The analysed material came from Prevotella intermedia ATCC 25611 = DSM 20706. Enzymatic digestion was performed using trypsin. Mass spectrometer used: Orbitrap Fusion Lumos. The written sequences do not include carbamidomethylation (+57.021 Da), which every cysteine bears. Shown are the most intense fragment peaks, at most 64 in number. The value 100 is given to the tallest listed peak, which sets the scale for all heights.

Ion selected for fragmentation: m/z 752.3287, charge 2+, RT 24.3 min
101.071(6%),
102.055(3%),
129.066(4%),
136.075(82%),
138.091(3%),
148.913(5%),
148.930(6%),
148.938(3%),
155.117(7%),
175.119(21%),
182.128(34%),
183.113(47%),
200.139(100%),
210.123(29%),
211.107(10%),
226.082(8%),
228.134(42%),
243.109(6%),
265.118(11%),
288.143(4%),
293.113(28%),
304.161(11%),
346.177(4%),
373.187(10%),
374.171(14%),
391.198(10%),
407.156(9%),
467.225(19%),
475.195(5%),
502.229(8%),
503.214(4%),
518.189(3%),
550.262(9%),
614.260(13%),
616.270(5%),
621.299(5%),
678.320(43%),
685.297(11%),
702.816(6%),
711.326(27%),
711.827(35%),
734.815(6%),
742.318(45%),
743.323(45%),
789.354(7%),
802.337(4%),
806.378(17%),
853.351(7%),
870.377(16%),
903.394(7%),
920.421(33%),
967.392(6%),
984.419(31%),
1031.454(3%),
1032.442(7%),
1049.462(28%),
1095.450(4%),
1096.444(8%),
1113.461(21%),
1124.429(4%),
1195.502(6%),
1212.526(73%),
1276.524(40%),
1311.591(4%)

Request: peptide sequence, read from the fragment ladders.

The precursor sits at m/z 752.3287 with charge 2+, so the neutral mass is 1502.643 Da.

y series, read from the C-terminus, beginning at water plus a proton (19.018):
y1 175.119: +156.101 = R
y2 304.161: +129.042 = E
y3 467.225: +163.064 = Y
y4 614.260: +147.035 = M(+15.99)
y5 685.297: +71.037 = A
y6 742.318: +57.021 = G
y7 870.377: +128.059 = Q
y8 984.419: +114.042 = N
y9 1113.461: +129.042 = E
y10 1276.524: +163.063 = Y
The last y ion falls 227.13 short of MH+, which corresponds to possibly A + R, or L/I + N, or Q + V

b-ion series, N-terminus onward, starting at 1.007 (a proton):
b2 228.134: +227.127 = possibly A + R, or L/I + N, or Q + V
b3 391.198: +163.064 = Y

That gives [227.127]YENQGAM(+15.99)YER; these steps do not settle the rest.

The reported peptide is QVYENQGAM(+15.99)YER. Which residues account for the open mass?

The gap of 227.127 is QV, calculated 227.127.
Its calculated mass is 1502.646 Da, and the precursor gives 1502.643.

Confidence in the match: firm, 99%
Assignments: {"a2": 200.139, "imm(Y)": 136.075, "y10-64": 1212.526, "p-18^2": 743.323, "y6": 742.318, "y6-64": 678.320, "b2": 228.134, "y10": 1276.524, "y8-64": 920.421, "y8": 984.419, "b2-18": 210.123, "internal-YE": 293.113, "y9-64": 1049.462, "y9": 1113.461, "y1": 175.119, "y3": 467.225, "y7-64": 806.378, "y7": 870.377, "b3-17": 374.171, "y4": 614.260, "internal-YE-28": 265.118, "y5": 685.297, "y2": 304.161, "b2-17": 211.107, "b3-18": 373.187, "b3": 391.198, "internal-YEN": 407.156, "y4-64": 550.262, "b4-18": 502.229, "y9-17": 1096.444, "y7-17": 853.351, "internal-NQ": 243.109, "a1": 101.071, "y8-17": 967.392, "y5-64": 621.299, "b5-18": 616.270, "b7-17": 802.337, "y9-18": 1095.450, "b4-17": 503.214, "y11-64": 1311.591, "internal-GA": 129.066, "imm(E)": 102.055}